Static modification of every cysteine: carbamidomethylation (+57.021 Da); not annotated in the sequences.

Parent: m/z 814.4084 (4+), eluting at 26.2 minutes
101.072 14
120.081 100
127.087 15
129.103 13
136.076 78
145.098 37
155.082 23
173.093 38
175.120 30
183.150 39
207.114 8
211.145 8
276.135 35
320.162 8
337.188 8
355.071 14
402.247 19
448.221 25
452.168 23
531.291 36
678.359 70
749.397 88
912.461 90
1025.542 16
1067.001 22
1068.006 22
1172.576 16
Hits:
#1 TAFQISM[Oxidation]AKPRPNSAEESNGPIYAFENLR, good
PTMs: oxidation on M7
Elemental formula: C142H220N40O46S
Monoisotopic mass: 3253.5826 Da
Mass error: +6.7 ppm
Matched intensity: 87%
Cleavages seen: 11 of 28
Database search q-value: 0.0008
Protein: Cartilage intermediate layer protein 1 (CILP, O75339)
Location: 872-900
Protein's organism: Homo sapiens
Annotated peaks: 175.120: y_1; 402.247: y_3; 531.291: y_4; 678.359: y_5; 749.397: y_6; 912.461: y_7; 1025.542: y_8; 173.093: b_2; 320.162: b_3; 448.221: b_4; 1067.001: b_20++; 155.082: b_2-H2O; 145.098: a_2; 183.150: internal PI-CO; 211.145: internal PI; 276.135: internal FQ; 101.072: imm Q; 120.081: imm F; 136.076: imm Y

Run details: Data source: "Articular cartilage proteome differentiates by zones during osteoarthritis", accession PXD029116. This one is from Homo sapiens. Proteolytic enzyme: trypsin. The spectra were recorded on Q Exactive.